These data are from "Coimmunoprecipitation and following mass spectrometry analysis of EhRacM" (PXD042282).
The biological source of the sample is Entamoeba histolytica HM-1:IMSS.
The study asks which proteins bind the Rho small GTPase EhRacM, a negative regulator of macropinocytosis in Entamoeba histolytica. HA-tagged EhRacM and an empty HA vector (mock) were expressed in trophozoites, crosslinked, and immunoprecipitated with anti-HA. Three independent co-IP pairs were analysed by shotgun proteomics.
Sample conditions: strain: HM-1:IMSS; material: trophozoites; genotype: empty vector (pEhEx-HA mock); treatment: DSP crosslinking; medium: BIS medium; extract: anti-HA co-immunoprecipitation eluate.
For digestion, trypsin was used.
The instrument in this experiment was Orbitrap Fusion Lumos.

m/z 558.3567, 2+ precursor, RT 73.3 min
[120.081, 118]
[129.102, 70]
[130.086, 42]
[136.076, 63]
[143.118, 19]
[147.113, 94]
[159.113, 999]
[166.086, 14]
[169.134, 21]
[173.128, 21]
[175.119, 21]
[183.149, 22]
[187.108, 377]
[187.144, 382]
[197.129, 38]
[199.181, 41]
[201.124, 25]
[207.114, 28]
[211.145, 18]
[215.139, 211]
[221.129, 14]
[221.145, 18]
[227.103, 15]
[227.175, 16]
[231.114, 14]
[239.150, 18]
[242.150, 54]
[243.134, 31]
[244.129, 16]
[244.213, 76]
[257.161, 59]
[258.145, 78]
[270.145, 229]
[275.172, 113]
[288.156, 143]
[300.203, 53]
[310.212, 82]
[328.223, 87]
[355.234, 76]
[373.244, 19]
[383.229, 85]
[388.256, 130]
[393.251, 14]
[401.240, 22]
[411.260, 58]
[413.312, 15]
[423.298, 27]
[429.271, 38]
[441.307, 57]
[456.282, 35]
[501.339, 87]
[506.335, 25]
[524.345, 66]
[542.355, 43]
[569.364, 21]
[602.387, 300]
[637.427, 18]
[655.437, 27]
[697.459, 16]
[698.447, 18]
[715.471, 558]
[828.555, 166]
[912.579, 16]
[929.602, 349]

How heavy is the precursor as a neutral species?
M = (m/z − 1.00728) × 2 = 1114.699 Da.

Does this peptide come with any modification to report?
Nope.

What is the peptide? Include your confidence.
SVTIITLLQK
Chance of being right: 0.99

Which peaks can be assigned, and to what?
147.113: y(1)
275.172: y(2)
388.256: y(3)
501.339: y(4)
602.387: y(5)
715.471: y(6)
828.555: y(7)
929.602: y(8)
187.108: b(2)
288.156: b(3)
401.240: b(4)
129.102: y(1)-H2O
130.086: y(1)-NH3
257.161: y(2)-H2O
258.145: y(2)-NH3
697.459: y(6)-H2O
698.447: y(6)-NH3
912.579: y(8)-NH3
270.145: b(3)-H2O
383.229: b(4)-H2O
159.113: a(2)
373.244: a(4)
173.128: internal VT-CO
187.144: internal TI-CO
197.129: internal TI-H2O
199.181: internal II-CO
201.124: internal VT
215.139: internal TI
227.175: internal II
242.150: internal LQ
310.212: internal TII-H2O
328.223: internal TII
355.234: internal LLQ
429.271: internal TIIT
441.307: internal IITL
456.282: internal TLLQ

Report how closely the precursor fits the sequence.
By calculation the m/z is 558.3554, which means an error of +2.4 ppm.

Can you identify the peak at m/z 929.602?
m/z 929.602 is identified as y(8), representing the last 8 residues (TIITLLQK), charge 1+.

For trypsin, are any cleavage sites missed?
Count: 0.

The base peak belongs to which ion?
m/z 159.113 is identified as a(2), representing the first 2 residues (SV), charge 1+, minus CO.